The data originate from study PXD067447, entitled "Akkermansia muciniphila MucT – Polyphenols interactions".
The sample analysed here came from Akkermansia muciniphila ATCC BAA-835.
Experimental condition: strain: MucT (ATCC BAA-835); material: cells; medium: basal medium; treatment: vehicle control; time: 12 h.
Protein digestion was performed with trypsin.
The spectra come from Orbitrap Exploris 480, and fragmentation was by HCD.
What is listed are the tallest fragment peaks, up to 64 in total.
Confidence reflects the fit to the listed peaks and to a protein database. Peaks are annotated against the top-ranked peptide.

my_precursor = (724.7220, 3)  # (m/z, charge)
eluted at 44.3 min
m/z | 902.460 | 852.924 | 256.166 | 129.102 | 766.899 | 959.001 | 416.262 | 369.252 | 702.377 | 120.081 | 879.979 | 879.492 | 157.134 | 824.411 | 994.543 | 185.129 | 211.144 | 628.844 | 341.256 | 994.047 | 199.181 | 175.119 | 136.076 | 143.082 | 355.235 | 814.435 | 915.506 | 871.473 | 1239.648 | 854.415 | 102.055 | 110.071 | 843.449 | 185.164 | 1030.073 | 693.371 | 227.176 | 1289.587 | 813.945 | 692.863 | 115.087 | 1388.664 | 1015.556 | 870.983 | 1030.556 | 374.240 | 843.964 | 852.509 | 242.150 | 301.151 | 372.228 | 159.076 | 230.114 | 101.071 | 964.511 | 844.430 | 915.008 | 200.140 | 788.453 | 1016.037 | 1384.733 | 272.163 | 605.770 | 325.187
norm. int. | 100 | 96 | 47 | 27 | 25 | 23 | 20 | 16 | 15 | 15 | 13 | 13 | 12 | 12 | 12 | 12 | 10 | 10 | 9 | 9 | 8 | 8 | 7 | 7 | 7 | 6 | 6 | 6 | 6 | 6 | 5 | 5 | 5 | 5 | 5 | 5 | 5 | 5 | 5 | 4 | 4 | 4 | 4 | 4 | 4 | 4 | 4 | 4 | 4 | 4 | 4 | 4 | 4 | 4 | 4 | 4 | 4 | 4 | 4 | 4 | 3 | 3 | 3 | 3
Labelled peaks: y1 +R at 175.119, y4 +LGA at 416.262, y11^2 at 628.844, y12^2 +F at 702.377, y13^2 +E at 766.899, y14^2 +D at 824.411, y15^2 +G at 852.924, y16^2 +V at 902.460, y17^2 +I at 959.001, b2 +AA at 143.082, b3 +L at 256.166, b4 +I at 369.252, y11-NH3 at 1239.648, y12-H2O^2 at 693.371, a2 at 115.087, a4 at 341.256, AL-CO internal at 157.134, AL internal at 185.129, LI-CO internal at 199.181, LI internal at 227.176, LGA internal at 242.150, imm E at 102.055, imm F at 120.081
First choice: AALIVGDEFPVMELRDLGAR (confidence 0.99)
Mods: none; Elemental formula: C96H158N26O29S; Monoisotopic mass: 2171.1409 Da; Mass error: +1.5 ppm; Explained intensity: 66%; Bond coverage: 10 of 19; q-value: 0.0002